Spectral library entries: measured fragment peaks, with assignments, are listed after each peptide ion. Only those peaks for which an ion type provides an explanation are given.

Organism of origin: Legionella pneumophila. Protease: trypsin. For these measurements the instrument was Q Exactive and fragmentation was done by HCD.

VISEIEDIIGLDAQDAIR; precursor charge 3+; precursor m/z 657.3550
1071.579 ... 24 (y10)
958.496 ... 92 (y9)
901.473 ... 18 (y8)
899.474 ... 16 (b8)
788.390 ... 100 (y7)
786.389 ... 45 (b7)
673.363 ... 58 (y6)
602.325 ... 37 (y5)
474.267 ... 21 (y4)
429.234 ... 15 (b4)
359.240 ... 26 (y3)
213.160 ... 30 (b2)
185.165 ... 64 (a2)
175.119 ... 44 (y1)
Assignment confidence: firm

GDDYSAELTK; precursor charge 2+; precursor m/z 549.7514
926.448 ... 22 (y8)
908.436 ... 5 (y8-H2O)
811.420 ... 30 (y7)
648.357 ... 100 (y6)
630.347 ... 5 (y6-H2O)
561.324 ... 31 (y5)
490.287 ... 15 (y4)
401.203 ... 6 (internal SAEL)
361.245 ... 20 (y3)
288.119 ... 14 (internal SAE)
288.083 ... 42 (b3)
279.098 ... 5 (internal DY)
270.072 ... 6 (b3-H2O)
251.103 ... 36 (internal YS)
248.161 ... 28 (y2)
231.061 ... 7 (internal DD)
230.150 ... 5 (y2-H2O)
215.139 ... 5 (internal LT)
173.056 ... 46 (b2)
159.077 ... 7 (internal SA)
147.113 ... 19 (y1)
145.061 ... 23 (a2)
136.076 ... 58 (immonium Y)
130.086 ... 10 (y1-NH3)
129.102 ... 25 (y1-H2O)
102.055 ... 8 (immonium E)
Assignment confidence: firm